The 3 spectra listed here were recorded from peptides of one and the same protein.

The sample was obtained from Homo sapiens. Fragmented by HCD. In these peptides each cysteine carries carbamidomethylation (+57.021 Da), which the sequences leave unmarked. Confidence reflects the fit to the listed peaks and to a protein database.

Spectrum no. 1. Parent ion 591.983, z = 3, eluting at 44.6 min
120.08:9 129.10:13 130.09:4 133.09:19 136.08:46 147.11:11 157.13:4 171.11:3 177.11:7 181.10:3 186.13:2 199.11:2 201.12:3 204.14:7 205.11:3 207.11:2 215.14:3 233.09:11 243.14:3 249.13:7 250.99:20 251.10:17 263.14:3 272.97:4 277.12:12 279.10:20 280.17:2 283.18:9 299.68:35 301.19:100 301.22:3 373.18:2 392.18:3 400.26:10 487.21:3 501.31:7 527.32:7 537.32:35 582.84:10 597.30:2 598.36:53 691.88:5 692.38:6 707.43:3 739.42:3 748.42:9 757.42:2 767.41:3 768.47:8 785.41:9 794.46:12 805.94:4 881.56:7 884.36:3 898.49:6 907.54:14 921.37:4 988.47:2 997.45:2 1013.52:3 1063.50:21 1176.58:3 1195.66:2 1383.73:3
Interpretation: YDIEEDKLGIPTVPGK, firm
Labelled peaks:
129.10: y1-H2O
130.09: y1-NH3
136.08: immonium Y
147.11: y1
171.11: LG internal
181.10: PT-H2O internal
186.13: y2-H2O
199.11: PT internal
201.12: TV internal
204.14: y2
215.14: IE-CO internal
243.14: IE internal
251.10: a2
279.10: b2
283.18: y3-H2O
299.68: y6++
301.19: y3
392.18: b3
400.26: y4
487.21: DIEE internal
501.31: y5
598.36: y6
691.88: y13++
692.38: y13++ M+1
739.42: y14-H2O++
748.42: y14++
768.47: y8
805.94: y15++
881.56: y9
988.47: b8-H2O
1063.50: b9
1176.58: b10

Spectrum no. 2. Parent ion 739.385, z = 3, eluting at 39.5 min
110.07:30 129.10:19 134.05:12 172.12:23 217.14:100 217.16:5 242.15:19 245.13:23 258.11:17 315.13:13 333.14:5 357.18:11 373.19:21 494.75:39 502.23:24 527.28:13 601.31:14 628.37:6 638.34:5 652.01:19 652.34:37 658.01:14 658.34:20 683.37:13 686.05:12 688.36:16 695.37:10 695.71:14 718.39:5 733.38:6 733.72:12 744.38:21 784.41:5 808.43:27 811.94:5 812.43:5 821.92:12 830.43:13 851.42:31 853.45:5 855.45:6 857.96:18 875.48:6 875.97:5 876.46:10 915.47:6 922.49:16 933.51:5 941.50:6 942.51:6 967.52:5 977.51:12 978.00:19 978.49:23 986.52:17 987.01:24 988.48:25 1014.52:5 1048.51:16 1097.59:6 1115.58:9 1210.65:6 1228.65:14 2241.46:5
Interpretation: MIQEVKGEVTIHYNKLQAD, firm
Labelled peaks:
110.07: immonium H
134.05: y1
217.14: a2
242.15: IQ internal
245.13: b2
258.11: QE internal
315.13: y3-H2O
333.14: y3
357.18: QEV internal
373.19: b3
494.75: y8++
502.23: b4
601.31: b5
658.01: y17+++
658.34: y17+++ M+1
683.37: b12++
688.36: y6
695.71: y18+++
733.38: precursor-H2O+++
733.72: precursor-NH3+++
744.38: y13++
808.43: y14++
821.92: b14++
851.42: y7
857.96: y15++
915.47: b8
922.49: y16++
933.51: b16-H2O++
942.51: b16++
977.51: y17-H2O++
978.00: y17-NH3++
986.52: y17++
987.01: y17++ M+1
988.48: y8
1014.52: b9
1097.59: b10-H2O
1115.58: b10
1210.65: b11-H2O
1228.65: b11

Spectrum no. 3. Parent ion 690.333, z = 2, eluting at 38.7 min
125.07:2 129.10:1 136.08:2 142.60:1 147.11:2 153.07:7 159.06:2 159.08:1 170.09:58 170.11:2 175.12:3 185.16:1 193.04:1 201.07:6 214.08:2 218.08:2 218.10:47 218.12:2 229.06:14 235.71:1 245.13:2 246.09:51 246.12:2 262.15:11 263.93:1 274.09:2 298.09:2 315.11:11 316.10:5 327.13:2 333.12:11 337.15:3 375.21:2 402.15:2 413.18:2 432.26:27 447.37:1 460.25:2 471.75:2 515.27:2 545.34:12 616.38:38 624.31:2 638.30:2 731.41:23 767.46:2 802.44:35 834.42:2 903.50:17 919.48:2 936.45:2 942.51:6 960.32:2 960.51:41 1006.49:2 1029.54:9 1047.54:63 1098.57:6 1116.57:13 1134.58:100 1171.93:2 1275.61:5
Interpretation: NMSSGTADALGLSR, firm
Labelled peaks:
159.08: GT internal
175.12: y1
218.10: a2
229.06: b2-NH3
245.13: y2-NH3
246.09: b2
262.15: y2
315.11: b3-H2O
316.10: b3-NH3
333.12: b3
402.15: b4-H2O
432.26: y4
471.75: y10-H2O++
515.27: y11-H2O++
545.34: y5
616.38: y6
624.31: y13-H2O++
731.41: y7
802.44: y8
903.50: y9
960.51: y10
1029.54: y11-H2O
1047.54: y11
1116.57: y12-H2O
1134.58: y12

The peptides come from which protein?
PRKCA-binding protein (PICK1, Q9NRD5).

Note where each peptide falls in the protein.
YDIEEDKLGIPTVPGK (7-22), MIQEVKGEVTIHYNKLQAD (89-107), NMSSGTADALGLSR (128-141).

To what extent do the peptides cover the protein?
49 of 415 residues; coverage 12%.